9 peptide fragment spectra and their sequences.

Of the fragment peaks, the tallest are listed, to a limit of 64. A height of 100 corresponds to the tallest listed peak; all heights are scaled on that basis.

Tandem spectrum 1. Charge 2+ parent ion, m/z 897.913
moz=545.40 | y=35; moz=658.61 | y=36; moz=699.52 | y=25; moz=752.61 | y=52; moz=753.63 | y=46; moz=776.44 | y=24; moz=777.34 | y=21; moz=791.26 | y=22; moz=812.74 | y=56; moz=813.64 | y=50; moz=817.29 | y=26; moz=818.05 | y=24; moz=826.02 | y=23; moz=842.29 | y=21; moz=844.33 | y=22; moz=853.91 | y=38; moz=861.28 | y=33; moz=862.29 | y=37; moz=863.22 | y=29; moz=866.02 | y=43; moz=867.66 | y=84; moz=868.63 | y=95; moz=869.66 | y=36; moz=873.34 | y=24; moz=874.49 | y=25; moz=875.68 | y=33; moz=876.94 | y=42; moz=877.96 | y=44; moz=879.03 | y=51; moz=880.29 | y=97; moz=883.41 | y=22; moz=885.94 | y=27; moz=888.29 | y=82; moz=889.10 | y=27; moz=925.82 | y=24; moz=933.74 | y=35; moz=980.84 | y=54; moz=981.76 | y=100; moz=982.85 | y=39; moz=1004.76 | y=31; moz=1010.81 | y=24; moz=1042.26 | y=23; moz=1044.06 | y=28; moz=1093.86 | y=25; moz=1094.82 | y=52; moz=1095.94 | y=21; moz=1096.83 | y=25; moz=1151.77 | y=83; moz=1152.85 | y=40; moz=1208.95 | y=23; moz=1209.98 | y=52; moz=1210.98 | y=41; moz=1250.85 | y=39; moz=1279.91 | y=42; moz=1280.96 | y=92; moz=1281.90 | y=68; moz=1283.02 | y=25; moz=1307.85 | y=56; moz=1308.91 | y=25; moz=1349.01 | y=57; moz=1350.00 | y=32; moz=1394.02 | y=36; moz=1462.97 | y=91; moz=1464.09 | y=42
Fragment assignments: {"y6": 658.61, "y8 +M[+15.9949]Q": 933.74, "y9 +A": 1004.76, "y10 +M[+15.9949]": 1151.77, "y11 +V": 1250.85, "y12 +G": 1307.85, "y14++ +DE": 776.44, "b7": 791.26, "b5 or y5": 545.40, "y10 isotope": 1152.85, "y12 isotope": 1308.91}
Match: GWDEGVM[+15.9949]AM[+15.9949]QLGEIAR, 90%

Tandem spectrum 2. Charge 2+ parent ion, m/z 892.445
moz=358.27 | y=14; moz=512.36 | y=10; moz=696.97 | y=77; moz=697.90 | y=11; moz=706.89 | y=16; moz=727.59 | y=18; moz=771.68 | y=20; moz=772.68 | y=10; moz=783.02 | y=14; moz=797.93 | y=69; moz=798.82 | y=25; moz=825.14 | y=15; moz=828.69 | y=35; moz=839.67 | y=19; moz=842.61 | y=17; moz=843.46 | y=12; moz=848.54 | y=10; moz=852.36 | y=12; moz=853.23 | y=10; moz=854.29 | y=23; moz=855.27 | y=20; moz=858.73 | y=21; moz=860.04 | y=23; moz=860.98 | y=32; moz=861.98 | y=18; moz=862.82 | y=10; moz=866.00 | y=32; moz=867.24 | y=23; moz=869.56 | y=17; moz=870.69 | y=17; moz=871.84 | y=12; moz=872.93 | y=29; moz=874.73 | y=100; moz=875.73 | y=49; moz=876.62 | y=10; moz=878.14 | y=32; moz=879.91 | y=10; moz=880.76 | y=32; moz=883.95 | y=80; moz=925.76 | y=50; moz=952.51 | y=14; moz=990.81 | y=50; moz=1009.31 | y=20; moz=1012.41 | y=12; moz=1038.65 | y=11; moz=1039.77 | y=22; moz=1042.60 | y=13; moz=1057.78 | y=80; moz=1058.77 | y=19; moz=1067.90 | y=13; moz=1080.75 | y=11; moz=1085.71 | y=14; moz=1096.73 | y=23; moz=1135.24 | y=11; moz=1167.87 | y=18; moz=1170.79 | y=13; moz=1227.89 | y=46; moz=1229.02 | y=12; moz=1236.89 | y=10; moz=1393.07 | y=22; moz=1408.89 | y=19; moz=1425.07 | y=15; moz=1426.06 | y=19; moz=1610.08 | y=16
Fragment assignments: {"y4": 512.36, "y9": 1057.78, "y10 +L": 1170.79, "y11 +G": 1227.89, "y13++ +GQ": 706.89, "y14++ +E": 771.68, "y15++ +N": 828.69, "b11": 1012.41, "y7-NH3": 869.56, "y9 isotope": 1058.77, "y11 isotope": 1229.02}
Match: GANEGQGLGNNFLSHIR, 99%

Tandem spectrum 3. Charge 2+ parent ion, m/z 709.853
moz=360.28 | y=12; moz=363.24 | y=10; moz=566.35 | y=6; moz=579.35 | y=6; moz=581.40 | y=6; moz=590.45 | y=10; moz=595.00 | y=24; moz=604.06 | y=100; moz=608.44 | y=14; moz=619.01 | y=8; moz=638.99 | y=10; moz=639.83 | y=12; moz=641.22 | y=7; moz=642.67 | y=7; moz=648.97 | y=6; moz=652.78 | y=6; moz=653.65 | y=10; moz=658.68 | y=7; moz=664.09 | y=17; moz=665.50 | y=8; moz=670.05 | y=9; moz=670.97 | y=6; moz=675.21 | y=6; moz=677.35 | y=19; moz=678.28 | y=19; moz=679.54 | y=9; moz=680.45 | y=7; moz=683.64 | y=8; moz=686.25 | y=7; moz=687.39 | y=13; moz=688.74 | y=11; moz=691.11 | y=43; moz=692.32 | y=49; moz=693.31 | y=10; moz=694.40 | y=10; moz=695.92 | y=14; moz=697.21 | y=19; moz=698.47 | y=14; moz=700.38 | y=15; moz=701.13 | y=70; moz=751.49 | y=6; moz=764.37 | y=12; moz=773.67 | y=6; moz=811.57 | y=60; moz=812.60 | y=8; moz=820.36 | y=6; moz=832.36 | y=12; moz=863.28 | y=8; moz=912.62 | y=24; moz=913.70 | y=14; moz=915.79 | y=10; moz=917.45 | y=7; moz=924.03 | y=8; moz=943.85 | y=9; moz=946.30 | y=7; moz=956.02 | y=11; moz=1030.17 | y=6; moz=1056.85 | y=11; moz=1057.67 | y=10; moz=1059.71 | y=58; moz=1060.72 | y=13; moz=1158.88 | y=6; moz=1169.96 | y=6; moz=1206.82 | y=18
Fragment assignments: {"y3 +TSR": 363.24, "y7": 811.57, "y8 +T": 912.62, "y9 +F": 1059.71, "y10 +M[+15.9949]": 1206.82, "y10++": 604.06, "y11++ +V": 653.65, "b3 +IVM[+15.9949]": 360.28, "b5 +FT": 608.44, "b6 +G": 665.50, "b5-H2O": 590.45, "prec-H2O++": 701.13, "y7 isotope": 812.60, "y8 isotope": 913.70, "y9 isotope": 1060.72}
Match: IVM[+15.9949]FTGDYITSR, 99%

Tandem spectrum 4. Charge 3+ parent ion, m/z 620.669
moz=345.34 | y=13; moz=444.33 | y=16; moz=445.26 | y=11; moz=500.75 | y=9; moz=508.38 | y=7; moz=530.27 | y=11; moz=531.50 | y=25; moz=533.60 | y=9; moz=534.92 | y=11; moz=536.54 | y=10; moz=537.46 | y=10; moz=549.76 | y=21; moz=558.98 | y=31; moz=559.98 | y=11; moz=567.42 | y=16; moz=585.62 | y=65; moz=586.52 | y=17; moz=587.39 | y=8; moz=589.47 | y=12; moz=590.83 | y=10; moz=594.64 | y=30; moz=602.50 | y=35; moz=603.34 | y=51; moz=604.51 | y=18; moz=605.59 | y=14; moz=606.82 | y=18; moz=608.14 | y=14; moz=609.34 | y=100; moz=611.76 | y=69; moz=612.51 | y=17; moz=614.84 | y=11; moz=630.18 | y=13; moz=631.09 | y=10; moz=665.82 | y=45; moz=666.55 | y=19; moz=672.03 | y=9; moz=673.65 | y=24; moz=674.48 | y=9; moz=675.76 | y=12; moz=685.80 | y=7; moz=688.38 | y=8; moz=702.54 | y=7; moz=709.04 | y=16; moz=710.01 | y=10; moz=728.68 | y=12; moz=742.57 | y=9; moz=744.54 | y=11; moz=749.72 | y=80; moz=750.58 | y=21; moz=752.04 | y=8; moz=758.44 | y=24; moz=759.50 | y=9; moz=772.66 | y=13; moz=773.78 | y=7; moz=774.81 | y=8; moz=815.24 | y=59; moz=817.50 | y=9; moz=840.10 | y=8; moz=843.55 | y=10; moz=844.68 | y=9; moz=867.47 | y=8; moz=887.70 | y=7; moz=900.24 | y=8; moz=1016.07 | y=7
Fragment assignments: {"y3 +LGR": 345.34, "y4 +V": 444.33, "y5 +S": 531.50, "y6 +A": 602.50, "y7 +A": 673.65, "y8 +A": 744.54, "b8": 887.70, "b9++ +Q": 508.38, "b10++ +T": 558.98, "b11++ +A": 594.64, "b12++ +A": 630.18, "b13++ +A": 665.82, "b14++ +S": 709.04, "b15++ +V": 758.44, "b16++ +L": 815.24, "b17++ +G": 843.55, "b11-H2O++": 585.62, "b15-H2O++": 749.72, "y7 isotope": 674.48}
Match: VPEGEYVLQTAAASVLGR, 99%

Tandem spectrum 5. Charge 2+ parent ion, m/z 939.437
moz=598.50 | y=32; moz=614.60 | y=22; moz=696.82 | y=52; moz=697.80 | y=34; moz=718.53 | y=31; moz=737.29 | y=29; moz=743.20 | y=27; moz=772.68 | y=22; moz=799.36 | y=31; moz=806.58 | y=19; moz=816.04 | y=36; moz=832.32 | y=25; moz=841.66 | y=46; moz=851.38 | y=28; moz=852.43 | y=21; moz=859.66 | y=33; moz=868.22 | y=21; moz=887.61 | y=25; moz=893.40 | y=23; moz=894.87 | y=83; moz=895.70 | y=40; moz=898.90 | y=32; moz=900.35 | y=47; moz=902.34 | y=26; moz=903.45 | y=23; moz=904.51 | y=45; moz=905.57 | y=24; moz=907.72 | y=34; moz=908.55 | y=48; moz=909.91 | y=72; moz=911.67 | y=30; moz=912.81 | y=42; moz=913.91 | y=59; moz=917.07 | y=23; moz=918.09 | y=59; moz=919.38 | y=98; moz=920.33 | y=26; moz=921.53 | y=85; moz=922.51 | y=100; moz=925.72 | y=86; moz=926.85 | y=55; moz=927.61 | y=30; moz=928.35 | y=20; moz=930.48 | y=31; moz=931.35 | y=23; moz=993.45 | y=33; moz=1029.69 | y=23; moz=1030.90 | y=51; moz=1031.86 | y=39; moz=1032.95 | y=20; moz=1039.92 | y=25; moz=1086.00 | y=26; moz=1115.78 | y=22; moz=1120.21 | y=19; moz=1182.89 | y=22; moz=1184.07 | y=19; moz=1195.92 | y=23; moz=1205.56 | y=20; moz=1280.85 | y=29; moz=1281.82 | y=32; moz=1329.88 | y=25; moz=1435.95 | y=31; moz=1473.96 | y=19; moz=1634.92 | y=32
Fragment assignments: {"y6": 598.50, "y8 +GW": 841.66, "y12": 1329.88, "y14-H2O++": 806.58, "prec-H2O++": 930.48}
Match: M[+15.9949]THYFNQVGWPDAAPK, 90%

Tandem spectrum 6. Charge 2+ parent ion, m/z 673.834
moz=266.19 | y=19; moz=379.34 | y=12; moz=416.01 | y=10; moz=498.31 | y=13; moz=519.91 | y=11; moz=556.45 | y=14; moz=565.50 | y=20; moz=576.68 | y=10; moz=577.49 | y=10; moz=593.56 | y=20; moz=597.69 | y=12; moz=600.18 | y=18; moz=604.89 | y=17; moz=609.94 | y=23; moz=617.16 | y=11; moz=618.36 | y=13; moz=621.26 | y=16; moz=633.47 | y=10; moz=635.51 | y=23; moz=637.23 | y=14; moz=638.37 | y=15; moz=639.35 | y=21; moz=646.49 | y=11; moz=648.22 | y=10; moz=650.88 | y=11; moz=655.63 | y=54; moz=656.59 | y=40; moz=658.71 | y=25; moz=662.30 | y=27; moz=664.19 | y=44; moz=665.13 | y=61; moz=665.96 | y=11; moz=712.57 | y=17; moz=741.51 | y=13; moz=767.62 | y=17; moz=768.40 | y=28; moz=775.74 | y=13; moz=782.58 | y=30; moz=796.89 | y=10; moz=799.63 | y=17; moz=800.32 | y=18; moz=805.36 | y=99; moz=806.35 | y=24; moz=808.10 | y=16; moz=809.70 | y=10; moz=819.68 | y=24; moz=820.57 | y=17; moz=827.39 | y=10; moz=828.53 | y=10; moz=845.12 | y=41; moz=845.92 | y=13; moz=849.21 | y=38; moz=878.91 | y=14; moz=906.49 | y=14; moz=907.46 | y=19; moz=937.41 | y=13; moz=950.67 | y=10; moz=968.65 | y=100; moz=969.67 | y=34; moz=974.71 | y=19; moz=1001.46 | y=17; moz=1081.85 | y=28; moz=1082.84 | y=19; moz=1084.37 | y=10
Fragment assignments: {"y6": 635.51, "y7 +F": 782.58, "y8 +W": 968.65, "y9 +I": 1081.85, "y10++ +H": 609.94, "b3 +AGH": 266.19, "b4 +I": 379.34, "b5 +W": 565.50, "b6 +F": 712.57, "prec-H2O++": 665.13, "y8 isotope": 969.67, "y9 isotope": 1082.84}
Match: AGHIWFTTSNGR, 99%

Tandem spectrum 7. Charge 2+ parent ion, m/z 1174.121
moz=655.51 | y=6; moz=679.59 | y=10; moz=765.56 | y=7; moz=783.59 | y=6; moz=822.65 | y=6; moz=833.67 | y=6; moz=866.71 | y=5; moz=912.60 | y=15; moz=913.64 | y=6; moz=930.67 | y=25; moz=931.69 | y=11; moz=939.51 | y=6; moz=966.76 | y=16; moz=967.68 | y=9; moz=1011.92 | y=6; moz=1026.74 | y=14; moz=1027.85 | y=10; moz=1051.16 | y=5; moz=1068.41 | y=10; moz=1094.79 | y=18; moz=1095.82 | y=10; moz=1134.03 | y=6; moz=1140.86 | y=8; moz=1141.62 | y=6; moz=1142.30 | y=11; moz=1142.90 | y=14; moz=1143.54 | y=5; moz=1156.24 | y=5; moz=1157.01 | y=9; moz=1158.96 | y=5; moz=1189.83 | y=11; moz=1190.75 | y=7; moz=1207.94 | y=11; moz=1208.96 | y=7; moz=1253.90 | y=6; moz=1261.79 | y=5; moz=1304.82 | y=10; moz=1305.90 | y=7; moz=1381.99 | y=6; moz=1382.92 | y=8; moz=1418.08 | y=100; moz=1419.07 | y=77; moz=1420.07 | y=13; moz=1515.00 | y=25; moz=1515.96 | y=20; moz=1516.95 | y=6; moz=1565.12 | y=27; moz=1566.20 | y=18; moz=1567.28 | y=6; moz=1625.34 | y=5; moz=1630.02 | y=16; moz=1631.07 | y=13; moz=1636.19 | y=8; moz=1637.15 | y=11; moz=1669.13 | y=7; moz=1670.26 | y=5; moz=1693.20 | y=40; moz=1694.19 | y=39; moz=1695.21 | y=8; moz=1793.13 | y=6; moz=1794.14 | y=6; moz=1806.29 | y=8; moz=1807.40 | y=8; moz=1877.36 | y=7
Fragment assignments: {"y5": 679.59, "y8 +STV": 966.76, "y9 +Q": 1094.79, "y10 +L": 1207.94, "y12 +PL": 1418.08, "y13 +M[+15.9949]": 1565.12, "y14 +A": 1636.19, "y15 +G": 1693.20, "y16 +L": 1806.29, "y17 +A": 1877.36, "b8": 655.51, "b10 +GA": 783.59, "b11 +M[+15.9949]": 930.67, "b13 +PL": 1140.86, "b14 +L": 1253.90, "b15 +Q": 1381.99, "b18 +STV": 1669.13, "y10-H2O": 1189.83, "b10-H2O": 765.56, "b11-H2O": 912.60, "b11 isotope": 931.69, "y8 isotope": 967.68, "y9 isotope": 1095.82, "y10-H2O isotope": 1190.75, "y10 isotope": 1208.96, "y12 isotope": 1419.07, "y13 isotope": 1566.20, "b18 isotope": 1670.26, "y15 isotope": 1694.19, "y16 isotope": 1807.40}
Match: GGVDAAALGAM[+15.9949]PLLQSTVYEVLR, 99%

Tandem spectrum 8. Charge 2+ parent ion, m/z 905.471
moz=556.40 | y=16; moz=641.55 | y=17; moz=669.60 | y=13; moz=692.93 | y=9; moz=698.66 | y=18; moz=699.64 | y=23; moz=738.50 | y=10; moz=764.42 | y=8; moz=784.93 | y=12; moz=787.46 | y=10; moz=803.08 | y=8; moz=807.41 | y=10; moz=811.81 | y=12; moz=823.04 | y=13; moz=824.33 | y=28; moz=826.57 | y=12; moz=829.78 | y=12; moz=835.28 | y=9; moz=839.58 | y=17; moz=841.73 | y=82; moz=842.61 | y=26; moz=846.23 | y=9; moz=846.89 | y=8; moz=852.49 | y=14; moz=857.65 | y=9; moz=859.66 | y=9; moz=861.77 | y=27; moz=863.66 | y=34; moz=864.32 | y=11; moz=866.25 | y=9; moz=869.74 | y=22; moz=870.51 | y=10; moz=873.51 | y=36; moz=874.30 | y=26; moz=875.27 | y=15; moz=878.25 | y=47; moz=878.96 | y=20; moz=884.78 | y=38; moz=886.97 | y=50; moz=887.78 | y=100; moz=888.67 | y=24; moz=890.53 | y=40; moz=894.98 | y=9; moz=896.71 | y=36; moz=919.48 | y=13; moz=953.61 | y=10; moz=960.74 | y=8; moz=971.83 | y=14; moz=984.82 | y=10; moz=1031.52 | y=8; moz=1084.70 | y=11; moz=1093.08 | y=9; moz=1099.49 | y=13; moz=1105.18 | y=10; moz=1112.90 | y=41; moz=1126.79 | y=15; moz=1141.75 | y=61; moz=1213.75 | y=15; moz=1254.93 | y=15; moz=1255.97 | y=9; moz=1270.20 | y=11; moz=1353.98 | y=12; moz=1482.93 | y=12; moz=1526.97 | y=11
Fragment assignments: {"y6": 698.66, "y8 +AD": 884.78, "y9 +S": 971.83, "y10 +I": 1084.70, "y11 +G": 1141.75, "y12 +I": 1254.93, "y13 +V": 1353.98, "y14 +E": 1482.93, "y17++ +AGA": 841.73, "b6": 556.40, "b7 +I": 669.60, "b9 +GI": 839.58, "b12 +SAD": 1112.90, "b13 +T": 1213.75, "b16 +PES": 1526.97, "prec-H2O++": 896.71, "y12 isotope": 1255.97}
Match: KAGAEVIGISADTPESHK, 99%

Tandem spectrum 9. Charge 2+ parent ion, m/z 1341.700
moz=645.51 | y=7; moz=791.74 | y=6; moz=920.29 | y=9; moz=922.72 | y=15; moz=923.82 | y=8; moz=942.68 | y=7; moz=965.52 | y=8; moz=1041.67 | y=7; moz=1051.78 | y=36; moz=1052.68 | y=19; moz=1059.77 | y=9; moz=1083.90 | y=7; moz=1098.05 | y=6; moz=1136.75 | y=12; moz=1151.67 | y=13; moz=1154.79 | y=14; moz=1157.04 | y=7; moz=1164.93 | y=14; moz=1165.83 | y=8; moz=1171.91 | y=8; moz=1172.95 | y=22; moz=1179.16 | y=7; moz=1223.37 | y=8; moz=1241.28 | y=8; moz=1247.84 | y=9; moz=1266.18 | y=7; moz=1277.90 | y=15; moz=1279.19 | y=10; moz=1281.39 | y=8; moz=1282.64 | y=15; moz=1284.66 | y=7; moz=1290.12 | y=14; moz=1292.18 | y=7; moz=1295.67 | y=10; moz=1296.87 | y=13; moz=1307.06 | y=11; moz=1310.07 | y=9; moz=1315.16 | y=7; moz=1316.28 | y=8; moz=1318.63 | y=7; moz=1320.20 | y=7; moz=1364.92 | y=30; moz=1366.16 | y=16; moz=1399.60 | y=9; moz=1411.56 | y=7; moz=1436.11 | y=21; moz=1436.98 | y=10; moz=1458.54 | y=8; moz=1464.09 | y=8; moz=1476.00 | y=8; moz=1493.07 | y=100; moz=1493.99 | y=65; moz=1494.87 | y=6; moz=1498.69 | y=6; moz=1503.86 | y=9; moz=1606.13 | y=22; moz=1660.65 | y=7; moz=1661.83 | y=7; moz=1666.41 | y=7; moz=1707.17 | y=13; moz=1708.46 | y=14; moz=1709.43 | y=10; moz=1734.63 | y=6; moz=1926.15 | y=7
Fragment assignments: {"y6": 645.51, "y9 +GGY": 922.72, "y10 +E": 1051.78, "y11 +I": 1164.93, "y12 +L": 1277.90, "y13 +S": 1364.92, "y14 +A": 1436.11, "y15 +G": 1493.07, "y16 +I": 1606.13, "y17 +T": 1707.17, "b12": 1247.84, "y7-NH3": 791.74, "y15-NH3": 1476.00, "b10-H2O": 1059.77, "b11-H2O": 1172.95, "y9 isotope": 923.82, "y10 isotope": 1052.68, "y11 isotope": 1165.83, "y14 isotope": 1436.98, "y15 isotope": 1493.99}
Match: VTILDESSMTIGASLIEGGYLGSQLK, 90%

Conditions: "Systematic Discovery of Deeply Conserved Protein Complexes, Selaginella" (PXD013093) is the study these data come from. organism=Selaginella moellendorffii. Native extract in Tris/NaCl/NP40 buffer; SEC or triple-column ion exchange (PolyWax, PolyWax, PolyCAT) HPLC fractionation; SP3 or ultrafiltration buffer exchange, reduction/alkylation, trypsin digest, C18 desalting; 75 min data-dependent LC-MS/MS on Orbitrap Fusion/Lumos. Enzyme: trypsin. Tandem mass spectra were obtained on Orbitrap Fusion Lumos. The fragment scans are low resolution (about ±0.5 m/z).